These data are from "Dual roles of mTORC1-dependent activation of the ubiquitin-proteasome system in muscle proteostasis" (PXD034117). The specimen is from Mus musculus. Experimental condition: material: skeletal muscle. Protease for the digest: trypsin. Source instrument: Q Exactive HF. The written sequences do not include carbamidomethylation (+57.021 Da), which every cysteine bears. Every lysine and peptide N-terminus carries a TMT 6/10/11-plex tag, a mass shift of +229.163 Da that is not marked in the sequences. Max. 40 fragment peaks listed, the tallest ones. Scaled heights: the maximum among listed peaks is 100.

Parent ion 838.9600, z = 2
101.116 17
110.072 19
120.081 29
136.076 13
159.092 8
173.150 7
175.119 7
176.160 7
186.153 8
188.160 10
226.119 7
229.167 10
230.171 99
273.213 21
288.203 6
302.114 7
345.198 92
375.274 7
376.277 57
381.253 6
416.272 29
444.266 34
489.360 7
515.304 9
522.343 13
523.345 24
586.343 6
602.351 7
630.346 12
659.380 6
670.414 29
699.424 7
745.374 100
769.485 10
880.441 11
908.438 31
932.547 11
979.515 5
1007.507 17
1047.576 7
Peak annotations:
- 376.277: y1 +K
- 523.345: y2 +F
- 670.414: y3 +F
- 769.485: y4 +V
- 932.547: y5 +Y
- 1047.576: y6 +D
- 345.198: b1 +D
- 444.266: b2 +V
- 630.346: b3 +W
- 745.374: b4 +D
- 908.438: b5 +Y
- 1007.507: b6 +V
- 416.272: a2
- 602.351: a3
- 880.441: a5
- 979.515: a6
- 302.114: int. WD
- 120.081: F immonium
- 136.076: Y immonium
- 159.092: W immonium
- 230.171: cleaved tag
Putative peptide: DVWDYVFFK
Assignment confidence: very strong
PTMs: only the fixed ones; Monoisotopic mass: 1675.9016 Da; Precursor mass error: +2.3 ppm; Explained intensity: 78%; Cleavages seen: 8 of 8; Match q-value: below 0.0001; Source protein: Leucine--tRNA ligase, cytoplasmic (Lars1, Q8BMJ2); Taxon: Mus musculus; Order not shown by the fragments: none